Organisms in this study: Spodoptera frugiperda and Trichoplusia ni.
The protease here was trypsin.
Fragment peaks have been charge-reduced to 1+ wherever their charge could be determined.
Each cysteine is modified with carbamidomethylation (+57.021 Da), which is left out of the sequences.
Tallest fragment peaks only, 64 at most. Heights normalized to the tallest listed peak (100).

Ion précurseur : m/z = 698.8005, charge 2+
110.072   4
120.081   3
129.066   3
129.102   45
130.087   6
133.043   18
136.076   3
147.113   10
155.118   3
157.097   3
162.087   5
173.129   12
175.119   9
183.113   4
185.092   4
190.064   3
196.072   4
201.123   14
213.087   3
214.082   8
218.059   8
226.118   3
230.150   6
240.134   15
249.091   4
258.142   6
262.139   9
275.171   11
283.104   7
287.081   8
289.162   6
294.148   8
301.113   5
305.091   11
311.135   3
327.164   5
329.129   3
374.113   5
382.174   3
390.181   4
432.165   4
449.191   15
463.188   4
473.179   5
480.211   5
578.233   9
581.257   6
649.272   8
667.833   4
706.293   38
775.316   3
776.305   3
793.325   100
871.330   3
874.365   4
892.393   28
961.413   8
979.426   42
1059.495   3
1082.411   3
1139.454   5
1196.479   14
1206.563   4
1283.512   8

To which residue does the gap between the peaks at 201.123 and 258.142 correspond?
Observed difference: 57.019. Matching residue: glycine (G). Residue mass: 57.021.

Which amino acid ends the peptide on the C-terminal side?
Arginine, written R.

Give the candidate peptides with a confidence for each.
LSGCSVSGAECGGR
Certainty: 99%

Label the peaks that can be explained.
  129.066 GA internal
  133.043 imm(C(cam))
  173.129 a2
  175.119 y1
  183.113 b2-H2O
  190.064 GC-CO internal
  201.123 b2
  218.059 GC internal
  230.150 a3
  240.134 b3-H2O
  258.142 b3
  287.081 SGC-H2O internal
  289.162 y3
  305.091 SGC internal
  432.165 y4-NH3
  449.191 y4
  578.233 y5
  649.272 y6
  706.293 y7
  775.316 y8-H2O
  776.305 y8-NH3
  793.325 y8
  892.393 y9
  961.413 y10-H2O
  979.426 y10
  1139.454 y11
  1196.479 y12
  1283.512 y13

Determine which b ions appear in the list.
b2 and b3.